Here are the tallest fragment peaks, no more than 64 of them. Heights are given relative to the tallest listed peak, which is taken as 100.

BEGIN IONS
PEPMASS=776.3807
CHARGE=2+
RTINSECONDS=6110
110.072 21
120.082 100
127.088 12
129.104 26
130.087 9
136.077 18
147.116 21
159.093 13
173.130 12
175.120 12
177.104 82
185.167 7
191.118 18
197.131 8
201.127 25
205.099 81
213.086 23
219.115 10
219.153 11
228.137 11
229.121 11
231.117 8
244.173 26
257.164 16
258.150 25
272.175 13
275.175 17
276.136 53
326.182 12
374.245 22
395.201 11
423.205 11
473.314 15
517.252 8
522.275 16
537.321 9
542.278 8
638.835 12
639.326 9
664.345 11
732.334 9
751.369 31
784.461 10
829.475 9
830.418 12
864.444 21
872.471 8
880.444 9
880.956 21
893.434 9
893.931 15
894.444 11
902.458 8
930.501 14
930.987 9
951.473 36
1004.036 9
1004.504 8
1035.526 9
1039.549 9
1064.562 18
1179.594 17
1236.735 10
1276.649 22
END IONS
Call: SGMPDLSLSFMNPR (99%)
Modifications: none
Formula: C66H106N18O21S2
Calculated mass: 1550.7221 Da
Share of listed intensity explained: 25%
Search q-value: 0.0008
Organism: Homo sapiens
Measured neutral mass: 1550.747 Da
Residues the ladder does not order: S1-M3, S9-F10, M11-N12
Annotation:
120.08  immonium F
175.12  y1
272.18  y2
517.25  y4
638.84  y11++
751.37  y6
864.44  y7
951.47  y8
1064.56  y9
1179.59  y10
1276.65  y11

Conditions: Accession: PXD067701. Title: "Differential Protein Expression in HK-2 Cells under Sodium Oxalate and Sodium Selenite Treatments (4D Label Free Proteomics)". Sample species: Homo sapiens. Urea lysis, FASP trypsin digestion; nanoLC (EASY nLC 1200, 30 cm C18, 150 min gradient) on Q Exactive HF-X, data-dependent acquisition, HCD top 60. Sample conditions: strain: HK-2; material: cells; treatment: sodium oxalate. The peptides result from digestion with trypsin. The fragmentation method was HCD.